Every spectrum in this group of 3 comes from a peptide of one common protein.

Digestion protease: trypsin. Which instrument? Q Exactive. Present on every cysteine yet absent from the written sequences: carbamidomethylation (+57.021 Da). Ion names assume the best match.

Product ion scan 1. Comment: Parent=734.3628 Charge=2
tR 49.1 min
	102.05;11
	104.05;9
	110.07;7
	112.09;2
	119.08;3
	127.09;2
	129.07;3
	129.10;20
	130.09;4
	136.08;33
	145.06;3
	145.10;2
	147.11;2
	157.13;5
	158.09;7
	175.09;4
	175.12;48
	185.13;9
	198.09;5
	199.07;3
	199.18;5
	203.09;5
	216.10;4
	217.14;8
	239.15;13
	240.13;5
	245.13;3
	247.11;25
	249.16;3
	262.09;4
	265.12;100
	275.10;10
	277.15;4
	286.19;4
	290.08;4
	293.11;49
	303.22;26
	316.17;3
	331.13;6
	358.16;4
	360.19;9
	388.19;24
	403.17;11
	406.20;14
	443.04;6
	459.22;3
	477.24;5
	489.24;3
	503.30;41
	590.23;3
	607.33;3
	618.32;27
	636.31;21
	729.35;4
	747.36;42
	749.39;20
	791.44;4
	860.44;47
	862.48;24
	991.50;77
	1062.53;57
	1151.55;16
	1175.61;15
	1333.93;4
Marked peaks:
102.05 a1
104.05 immonium M
112.09 immonium R-NH3
136.08 immonium Y
157.13 internal LA-CO
158.09 y1-NH3
175.09 internal AM-CO
175.12 y1
185.13 internal LA
203.09 internal AM
217.14 internal ML-CO
245.13 internal ML
249.16 internal YL-CO
265.12 a2
275.10 b2-H2O
277.15 internal YL
286.19 y2-NH3
293.11 b2
303.22 y2
316.17 internal LAM
388.19 b3-H2O
406.20 b3
459.22 b4-H2O
477.24 b4
503.30 y4
618.32 y5
729.35 y6-H2O
747.36 y6
860.44 y7
991.50 y8
1062.53 y9
1175.61 y10
Proposed sequence: EYLAMLEDAEKR [very strong, 99%]
Probably co-isolated: GSATCELIFENAR [z=2] - b2 145.06, b3 216.10, y4 489.24, y5 636.31, y7 862.48, y9 1151.55

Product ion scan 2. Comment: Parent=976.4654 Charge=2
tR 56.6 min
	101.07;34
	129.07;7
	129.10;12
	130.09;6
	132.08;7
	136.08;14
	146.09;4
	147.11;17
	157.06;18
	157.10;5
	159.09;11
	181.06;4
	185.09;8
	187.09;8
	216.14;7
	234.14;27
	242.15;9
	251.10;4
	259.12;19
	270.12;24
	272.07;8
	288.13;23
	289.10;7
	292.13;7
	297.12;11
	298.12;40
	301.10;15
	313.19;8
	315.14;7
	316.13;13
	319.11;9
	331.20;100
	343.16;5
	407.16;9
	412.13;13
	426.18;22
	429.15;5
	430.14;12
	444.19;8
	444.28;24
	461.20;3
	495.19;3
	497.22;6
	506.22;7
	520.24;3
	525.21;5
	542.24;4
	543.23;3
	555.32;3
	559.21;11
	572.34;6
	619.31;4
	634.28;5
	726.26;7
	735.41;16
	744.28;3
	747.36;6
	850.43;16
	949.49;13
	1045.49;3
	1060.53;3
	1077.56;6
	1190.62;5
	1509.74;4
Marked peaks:
129.10 y1-H2O
130.09 y1-NH3
136.08 immonium Y
147.11 y1
157.10 internal PS-CO
159.09 immonium W
185.09 internal PS
216.14 y2-H2O
234.14 y2
242.15 internal IQ
288.13 a2
289.10 internal QC
292.13 internal YQ
298.12 b2-H2O
301.10 internal CGT-H2O
313.19 y3-H2O
315.14 internal WQ
316.13 b2
319.11 internal CGT
331.20 y3
343.16 internal QVD
407.16 internal DYQ
426.18 b3-H2O
444.19 b3
444.28 y4
506.22 internal QVDY
555.32 y5-NH3
572.34 y5
735.41 y6
744.28 b6-H2O
850.43 y7
949.49 y8
1060.53 y9-NH3
1077.56 y9
Proposed sequence: EWQCGTIQVDYQLPSK [very strong, 99%]

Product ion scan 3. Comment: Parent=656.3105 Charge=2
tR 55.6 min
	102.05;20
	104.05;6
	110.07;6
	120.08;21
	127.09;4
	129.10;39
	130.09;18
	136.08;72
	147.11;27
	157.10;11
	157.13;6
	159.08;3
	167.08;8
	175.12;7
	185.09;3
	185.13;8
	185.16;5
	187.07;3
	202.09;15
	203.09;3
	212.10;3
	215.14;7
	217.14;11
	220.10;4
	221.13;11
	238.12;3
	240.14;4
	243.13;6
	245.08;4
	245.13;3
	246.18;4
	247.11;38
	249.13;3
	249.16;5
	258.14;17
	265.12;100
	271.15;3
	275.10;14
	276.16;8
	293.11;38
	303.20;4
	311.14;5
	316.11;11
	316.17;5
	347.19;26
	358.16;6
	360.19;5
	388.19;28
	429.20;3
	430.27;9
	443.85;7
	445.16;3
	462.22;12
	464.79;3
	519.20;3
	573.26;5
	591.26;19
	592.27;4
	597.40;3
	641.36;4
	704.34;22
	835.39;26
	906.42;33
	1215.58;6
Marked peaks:
102.05 a1
104.05 immonium M
129.10 y1-H2O
130.09 y1-NH3
136.08 immonium Y
147.11 y1
157.13 internal LA-CO
159.08 internal DA-CO
185.13 internal LA
187.07 internal DA
203.09 internal AM
215.14 internal LE-CO
217.14 internal ML-CO
243.13 internal LE
245.08 internal ED
245.13 internal ML
258.14 y2-H2O
265.12 a2
275.10 b2-H2O
276.16 y2
293.11 b2
316.11 internal EDA
347.19 y3
358.16 internal LED
388.19 b3-H2O
429.20 internal LEDA
445.16 internal EDAE
462.22 y4
573.26 y5-H2O
591.26 y5
704.34 y6
835.39 y7
906.42 y8
Proposed sequence: EYLAMLEDAEK [very strong, 99%]

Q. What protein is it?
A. Threonine--tRNA ligase (thrS, A0A0B7GZ01, Treponema phagedenis).

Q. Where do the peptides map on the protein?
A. EYLAMLEDAEK (171-181), EYLAMLEDAEKR (171-182), EWQCGTIQVDYQLPSK (419-434).

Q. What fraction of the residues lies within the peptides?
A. They account for 28 of the protein's 583 residues (5%).